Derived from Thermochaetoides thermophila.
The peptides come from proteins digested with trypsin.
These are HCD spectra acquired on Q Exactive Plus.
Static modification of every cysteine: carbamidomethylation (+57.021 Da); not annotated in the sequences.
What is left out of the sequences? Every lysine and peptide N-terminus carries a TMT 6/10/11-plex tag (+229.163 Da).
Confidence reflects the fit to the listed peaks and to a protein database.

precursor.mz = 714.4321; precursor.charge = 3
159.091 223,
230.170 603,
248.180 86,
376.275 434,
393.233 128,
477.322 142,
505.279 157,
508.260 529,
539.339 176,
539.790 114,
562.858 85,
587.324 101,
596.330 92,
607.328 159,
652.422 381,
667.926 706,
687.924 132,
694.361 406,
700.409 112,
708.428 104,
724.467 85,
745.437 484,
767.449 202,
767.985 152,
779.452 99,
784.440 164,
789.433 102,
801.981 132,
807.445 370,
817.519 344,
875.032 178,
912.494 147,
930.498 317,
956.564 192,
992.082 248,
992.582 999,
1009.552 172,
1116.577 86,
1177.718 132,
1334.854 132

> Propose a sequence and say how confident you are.
YDVSIPLKDLYK (near certain)

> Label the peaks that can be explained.
376.275,y1 +K
539.339,y2 +Y
652.422,y3 +L
767.449,y4 +D
562.858,y5++ +K
1334.854,y7 +PL
667.926,y7++
724.467,y8++ +I
767.985,y9++ +S
817.519,y10++ +V
875.032,y11++ +D
393.233,b1 +Y
508.260,b2 +D
607.328,b3 +V
694.361,b4 +S
807.445,b5 +I
687.924,b8++ +PLK
745.437,b9++ +D
801.981,b10++ +L
789.433,b5-H2O
779.452,a5
708.428,precursor-H2O+++
230.170,whole tag

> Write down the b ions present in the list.
b1, b2, b3, b4, b5, b8, b9 and b10.

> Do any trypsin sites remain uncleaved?
1 found, after K8.

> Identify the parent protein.
D-2-hydroxyglutarate dehydrogenase, mitochondrial (CTHT_0069840, G0SHF5, Chaetomium thermophilum), residues 427 to 438.